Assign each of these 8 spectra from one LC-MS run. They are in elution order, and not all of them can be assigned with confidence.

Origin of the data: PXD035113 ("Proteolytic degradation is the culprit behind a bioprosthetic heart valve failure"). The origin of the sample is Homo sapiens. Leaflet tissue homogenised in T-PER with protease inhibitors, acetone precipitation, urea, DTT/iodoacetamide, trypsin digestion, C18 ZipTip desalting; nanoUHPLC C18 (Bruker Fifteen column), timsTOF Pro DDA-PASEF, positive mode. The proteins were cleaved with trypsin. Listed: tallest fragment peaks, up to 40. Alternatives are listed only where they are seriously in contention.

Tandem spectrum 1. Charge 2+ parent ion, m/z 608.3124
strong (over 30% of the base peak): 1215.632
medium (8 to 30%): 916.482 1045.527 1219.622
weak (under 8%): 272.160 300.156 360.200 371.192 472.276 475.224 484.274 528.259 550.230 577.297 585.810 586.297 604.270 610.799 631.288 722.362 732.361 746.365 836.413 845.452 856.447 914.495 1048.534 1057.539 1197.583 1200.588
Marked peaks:
746.365 y6
845.452 y7 +V
916.482 y8 +A
1045.527 y9 +E
300.156 b3 +LGE
371.192 b4 +A
272.160 a3
1215.632 precursor
First choice: LGEAVDELNQK
Probability: 0.80
Other possibilities: another sequence or form, probability 0.20

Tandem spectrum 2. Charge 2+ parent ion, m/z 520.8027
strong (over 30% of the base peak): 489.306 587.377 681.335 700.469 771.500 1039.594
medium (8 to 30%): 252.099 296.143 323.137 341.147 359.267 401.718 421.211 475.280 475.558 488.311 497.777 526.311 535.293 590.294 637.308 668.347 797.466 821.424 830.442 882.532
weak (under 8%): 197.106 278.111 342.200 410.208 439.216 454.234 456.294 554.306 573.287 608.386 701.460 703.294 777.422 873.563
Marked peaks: none
First choice: unidentified

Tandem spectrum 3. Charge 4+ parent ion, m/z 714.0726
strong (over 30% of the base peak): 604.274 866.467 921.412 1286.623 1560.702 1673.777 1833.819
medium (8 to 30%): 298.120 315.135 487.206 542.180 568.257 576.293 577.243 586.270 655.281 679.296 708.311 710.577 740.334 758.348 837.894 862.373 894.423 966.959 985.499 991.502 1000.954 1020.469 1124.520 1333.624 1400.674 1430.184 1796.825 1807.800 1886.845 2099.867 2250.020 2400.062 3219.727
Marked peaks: none
First choice: no reliable match

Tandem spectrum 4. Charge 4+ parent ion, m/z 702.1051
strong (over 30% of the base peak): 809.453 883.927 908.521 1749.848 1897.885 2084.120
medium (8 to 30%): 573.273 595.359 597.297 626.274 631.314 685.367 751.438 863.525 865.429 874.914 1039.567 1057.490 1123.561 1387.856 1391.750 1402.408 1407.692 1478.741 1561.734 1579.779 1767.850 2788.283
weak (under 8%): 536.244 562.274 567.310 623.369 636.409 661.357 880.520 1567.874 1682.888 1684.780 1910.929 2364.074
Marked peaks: none
First choice: unknown

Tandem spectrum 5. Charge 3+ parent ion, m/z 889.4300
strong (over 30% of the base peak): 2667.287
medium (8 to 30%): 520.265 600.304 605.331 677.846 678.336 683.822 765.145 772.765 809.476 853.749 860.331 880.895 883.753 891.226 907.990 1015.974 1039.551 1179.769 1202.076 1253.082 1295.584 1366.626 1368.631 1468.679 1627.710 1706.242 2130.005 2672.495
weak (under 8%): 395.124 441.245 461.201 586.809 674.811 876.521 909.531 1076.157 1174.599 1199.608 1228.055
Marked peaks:
1295.584 y10
1366.626 y11 +A
683.822 y11++
1627.710 y13 +C[Carbamidomethyl]T
1039.551 b9
1199.608 b10 +C[Carbamidomethyl]
600.304 b10++
674.811 y11-H2O++
883.753 precursor-NH3+++
First choice: LVRPEVDVMC[Carbamidomethyl]TAFH[Oxidation]DNEETFLK
Probability: 0.30
Other possibilities: another sequence or form, probability 0.70

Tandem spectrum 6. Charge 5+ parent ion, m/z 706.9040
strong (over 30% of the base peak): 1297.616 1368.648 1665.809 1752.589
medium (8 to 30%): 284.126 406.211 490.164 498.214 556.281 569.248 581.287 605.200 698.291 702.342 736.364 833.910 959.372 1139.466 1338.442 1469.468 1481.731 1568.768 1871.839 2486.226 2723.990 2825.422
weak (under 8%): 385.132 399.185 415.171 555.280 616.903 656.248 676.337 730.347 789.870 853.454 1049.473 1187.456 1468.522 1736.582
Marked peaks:
406.211 y3 +VC[Carbamidomethyl]K
736.364 y6 +SKD
556.281 y9++ +FVE
1297.616 y11 +AD
1368.648 y12 +A
1481.731 y13 +L
1568.768 y14 +S
1665.809 y15 +P
1049.473 y28+++
385.132 b3 +SHC[Carbamidomethyl]
498.214 b4 +I
569.248 b5 +A
698.291 b6 +E
399.185 b7++ +V
1752.589 b15
555.280 internal-PSLAAD
First choice: SHC[Carbamidomethyl]IAEVENDEM[Oxidation]PADLPSLAADFVESKDVC[Carbamidomethyl]K, carrying a calcium ion in place of two protons (+37.947 Da) at an undetermined site
Probability: 0.25
Other possibilities: SHC[Carbamidomethyl]IAEVENDEMP[Oxidation]ADLPSLAADFVESKDVC[Carbamidomethyl]K and a calcium ion in place of two protons (+37.947 Da), position not fixed by the fragments, probability 0.10; another sequence or form, probability 0.65
The fragments leave the site open.

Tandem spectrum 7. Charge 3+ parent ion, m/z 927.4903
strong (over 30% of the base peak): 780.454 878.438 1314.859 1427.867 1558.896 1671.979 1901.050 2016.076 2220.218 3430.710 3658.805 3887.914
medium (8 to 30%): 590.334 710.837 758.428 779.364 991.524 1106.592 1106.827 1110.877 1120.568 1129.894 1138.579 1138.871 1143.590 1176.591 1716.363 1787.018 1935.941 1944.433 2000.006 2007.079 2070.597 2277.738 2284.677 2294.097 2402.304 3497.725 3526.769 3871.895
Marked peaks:
878.438 y7
991.524 y8 +L
1138.579 y19++
First choice: GVPLHC[Carbamidomethyl]LHGLRGIYSQLETLIC[Carbamidomethyl]SR with an M+1 precursor
Probability: 0.60
Other possibilities: another sequence or form, probability 0.40

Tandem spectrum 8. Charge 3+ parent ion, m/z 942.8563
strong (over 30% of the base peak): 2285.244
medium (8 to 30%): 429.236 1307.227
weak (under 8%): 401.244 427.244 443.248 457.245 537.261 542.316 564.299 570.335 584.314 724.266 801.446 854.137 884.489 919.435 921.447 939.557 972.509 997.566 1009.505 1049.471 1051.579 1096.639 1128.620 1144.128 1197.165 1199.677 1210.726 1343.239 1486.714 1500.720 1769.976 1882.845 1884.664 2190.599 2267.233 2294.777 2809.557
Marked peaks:
457.245 y3 +YFK
570.335 y4 +I
884.489 y7 +VNT
997.566 y8 +L
1096.639 y9 +V
2285.244 y20
1199.677 y21++ +I
429.236 b4
542.316 b5 +I
1769.976 y15-H2O
2267.233 y20-H2O
First choice: ITDVIPSEAINELTVLVLVNTIYFK and a sodium ion in place of a proton (+21.982 Da), position not fixed by the fragments
Probability: 0.40
Other possibilities: another sequence or form, probability 0.60